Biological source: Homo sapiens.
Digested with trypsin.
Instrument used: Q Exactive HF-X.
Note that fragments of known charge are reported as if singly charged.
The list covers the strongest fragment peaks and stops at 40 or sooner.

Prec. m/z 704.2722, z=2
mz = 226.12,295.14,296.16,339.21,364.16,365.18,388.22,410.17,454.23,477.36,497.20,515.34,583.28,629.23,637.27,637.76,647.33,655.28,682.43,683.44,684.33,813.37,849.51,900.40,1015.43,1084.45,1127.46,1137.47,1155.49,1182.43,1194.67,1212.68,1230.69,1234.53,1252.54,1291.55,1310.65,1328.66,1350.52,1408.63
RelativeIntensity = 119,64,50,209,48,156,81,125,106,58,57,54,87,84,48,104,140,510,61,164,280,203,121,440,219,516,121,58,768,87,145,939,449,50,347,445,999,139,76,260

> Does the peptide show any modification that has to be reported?
Yes (phosphorylation on S4 and a heavy SILAC label on R13).

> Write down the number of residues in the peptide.
Length: 13 residues.

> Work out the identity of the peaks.
y11-H3PO4+ 1155.49; y10-H3PO4+ 1084.45; precursor-H3PO4++ 655.28; y8+ 900.40; y12-H3PO4+ 1252.54; y6+ 684.33; y9+ 1015.43; y3+ 339.21; y7+ 813.37; b5-H3PO4+ 410.17; b3+ 226.12; y4+ 454.23; y5+ 583.28; y10+ 1182.43; y12+ 1350.52; b4-H3PO4+ 295.14; b6-H3PO4+ 497.20

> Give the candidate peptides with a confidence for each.
GPAS(ph)DSETEDASR(+6)
Certainty: 0.99
Other candidates: none close